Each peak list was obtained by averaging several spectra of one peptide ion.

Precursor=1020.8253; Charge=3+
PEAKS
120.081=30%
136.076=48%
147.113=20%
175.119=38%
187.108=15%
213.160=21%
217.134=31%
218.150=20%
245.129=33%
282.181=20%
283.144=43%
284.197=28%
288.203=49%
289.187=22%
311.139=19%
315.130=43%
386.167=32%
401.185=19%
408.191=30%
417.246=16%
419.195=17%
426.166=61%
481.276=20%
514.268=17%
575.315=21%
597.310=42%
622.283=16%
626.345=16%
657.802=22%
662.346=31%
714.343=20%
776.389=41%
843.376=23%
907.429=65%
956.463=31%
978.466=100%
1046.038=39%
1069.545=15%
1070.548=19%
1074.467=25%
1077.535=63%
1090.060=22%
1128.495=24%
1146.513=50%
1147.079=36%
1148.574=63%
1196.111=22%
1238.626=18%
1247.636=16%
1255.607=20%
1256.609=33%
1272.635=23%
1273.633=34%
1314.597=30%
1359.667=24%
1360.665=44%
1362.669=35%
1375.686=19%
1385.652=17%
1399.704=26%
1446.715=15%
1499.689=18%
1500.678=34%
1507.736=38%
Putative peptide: LVAMTGDGTNDAPALAQ[Deamidated]ADVAVAMNSGTQAAK [80%]; alternatively LVAMTGDGTN[Deamidated]DAPALAQADVAVAMNSGTQAAK [15%]
Localization is not certain.
Taxon: Escherichia coli
What each peak is for the first candidate: 147.113 is y1 | 213.160 is b2 | 218.150 is y2 | 282.181 is internal PAL | 284.197 is b3 | 289.187 is y3 | 417.246 is y4 | 575.315 is y6 | 662.346 is y7 | 776.389 is y8 | 907.429 is y9 | 978.466 is y10 | 1077.535 is y11 | 1128.495 is b12-H2O | 1146.513 is b12 | 1148.574 is y12 | 1247.636 is y13 | 1314.597 is b14 | 1362.669 is y14

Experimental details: Sample organism: Escherichia coli. Spectra were acquired by HCD fragmentation.